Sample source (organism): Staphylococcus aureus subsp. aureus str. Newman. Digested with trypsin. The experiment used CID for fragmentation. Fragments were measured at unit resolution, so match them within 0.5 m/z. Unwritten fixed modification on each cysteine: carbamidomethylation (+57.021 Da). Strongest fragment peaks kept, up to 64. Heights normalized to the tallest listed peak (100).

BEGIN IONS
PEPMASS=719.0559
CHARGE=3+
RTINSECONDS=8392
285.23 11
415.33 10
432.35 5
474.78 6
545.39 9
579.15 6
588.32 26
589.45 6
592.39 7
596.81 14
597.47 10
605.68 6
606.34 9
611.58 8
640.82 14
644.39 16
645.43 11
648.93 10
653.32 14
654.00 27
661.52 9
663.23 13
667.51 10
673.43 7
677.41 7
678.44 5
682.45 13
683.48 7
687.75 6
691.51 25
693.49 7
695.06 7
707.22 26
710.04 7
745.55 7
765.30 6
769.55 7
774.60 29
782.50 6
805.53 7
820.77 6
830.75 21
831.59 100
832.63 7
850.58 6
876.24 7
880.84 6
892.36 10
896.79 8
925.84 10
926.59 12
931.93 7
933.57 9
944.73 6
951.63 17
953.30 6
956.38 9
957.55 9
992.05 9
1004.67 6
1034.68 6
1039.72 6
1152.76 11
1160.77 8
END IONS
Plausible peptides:
1) ESTDIDK[+8.0142]AIETLGYPFIVK[+8.0142] (0.99)
Modifications: a heavy SILAC label on K7 and a heavy SILAC label on K19 | Monoisotopic mass: 2154.1431 Da | Share of listed intensity explained: 45% | Protein match: N5-carboxyaminoimidazole ribonucleotide synthase (purK, Q99V32) | Position in protein: 130-148 | Taxon: Staphylococcus aureus | Order taken from the database: E1-I5, D6-A8, E10-T11, P15-I17, V18-K19
Labelled peaks: 611.58 = y_5, 774.60 = y_6, 831.59 = y_7, 944.73 = y_8, 588.32 = y_10^2+, 644.39 = y_11^2+, 805.53 = y_14^2+, 606.34 = b_11^2+, 663.23 = b_12^2+, 691.51 = b_13^2+, 951.63 = b_17^2+, 926.59 = y_8-H2O, 597.47 = b_11-H2O^2+, 654.00 = b_12-H2O^2+, 682.45 = b_13-H2O^2+, 992.05 = b_18-H2O^2+, 832.63 = y_7 iso1